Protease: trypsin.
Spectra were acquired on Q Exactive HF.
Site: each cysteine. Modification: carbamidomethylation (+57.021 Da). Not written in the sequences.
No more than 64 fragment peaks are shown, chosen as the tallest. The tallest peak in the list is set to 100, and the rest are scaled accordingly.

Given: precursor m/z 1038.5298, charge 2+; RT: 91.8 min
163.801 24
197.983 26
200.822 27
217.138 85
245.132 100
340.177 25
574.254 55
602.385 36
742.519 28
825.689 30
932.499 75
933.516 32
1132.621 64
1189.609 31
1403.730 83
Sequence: MIVDDVGDVTVTNDGATILK
ID confidence: high
Chemical formula: C88H150N22O33S | Matched intensity: 69% | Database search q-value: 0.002 | Residues whose order the peaks leave open: M1-I2, V3-D5, G7-V9, T10-V11, T12-D14, G15-K20
Ion assignments: 217.138 a2; 245.132 b2; 574.254 b5; 602.385 y6; 932.499 y9; 1132.621 y11; 1403.730 y14